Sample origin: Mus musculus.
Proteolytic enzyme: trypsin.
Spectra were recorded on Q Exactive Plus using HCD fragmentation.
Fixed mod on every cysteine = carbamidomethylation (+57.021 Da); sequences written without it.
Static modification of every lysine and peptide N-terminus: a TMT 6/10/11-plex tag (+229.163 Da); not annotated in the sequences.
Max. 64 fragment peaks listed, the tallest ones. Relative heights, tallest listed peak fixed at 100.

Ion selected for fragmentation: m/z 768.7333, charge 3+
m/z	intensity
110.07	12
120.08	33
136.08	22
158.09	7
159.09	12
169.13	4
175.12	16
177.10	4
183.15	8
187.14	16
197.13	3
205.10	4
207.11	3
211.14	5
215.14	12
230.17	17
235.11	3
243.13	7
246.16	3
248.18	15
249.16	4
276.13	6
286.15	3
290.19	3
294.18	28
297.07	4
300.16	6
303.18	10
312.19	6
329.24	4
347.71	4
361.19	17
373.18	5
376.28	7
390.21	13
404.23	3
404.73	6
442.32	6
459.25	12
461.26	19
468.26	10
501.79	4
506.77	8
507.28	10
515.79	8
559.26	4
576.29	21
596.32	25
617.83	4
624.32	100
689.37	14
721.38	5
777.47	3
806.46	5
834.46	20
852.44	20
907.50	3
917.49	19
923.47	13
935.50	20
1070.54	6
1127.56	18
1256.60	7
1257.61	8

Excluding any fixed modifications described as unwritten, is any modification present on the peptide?
Negative.

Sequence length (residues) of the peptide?
Residue count: 19.

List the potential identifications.
SSGYPLTIEGFAYLWSGAR
Assignment confidence: firm

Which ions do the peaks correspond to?
624.32 = b4 | 120.08 = imm(F) | 294.18 = PLT-H2O internal | 596.32 = a4 | 136.08 = imm(Y) | 576.29 = y5 | 834.46 = b6 | 935.50 = b7 | 852.44 = y7 | 461.26 = b3 | 917.49 = b7-H2O | 1127.56 = y10 | 230.17 = cleaved tag | 175.12 = y1 | 187.14 = LT-CO internal | 689.37 = y6 | 390.21 = y4 | 923.47 = y8 | 159.09 = imm(W) | 215.14 = LT internal | 303.18 = y3 | 183.15 = PL-CO internal | 1257.61 = y11 iso1 | 158.09 = y1-NH3 | 1256.60 = y11 | 243.13 = IE internal | 312.19 = PLT internal | 300.16 = IEG internal | 276.13 = GFA internal | 1070.54 = y9 | 806.46 = a6 | 211.14 = PL internal | 373.18 = y4-NH3 | 721.38 = b5 | 177.10 = GF-CO internal | 559.26 = y5-NH3 | 205.10 = GF internal | 235.11 = AY internal | 286.15 = y3-NH3 | 404.23 = b2 | 907.50 = a7 | 207.11 = AY-CO internal | 246.16 = y2 | 197.13 = LT-H2O internal

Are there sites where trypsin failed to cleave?
No missed sites.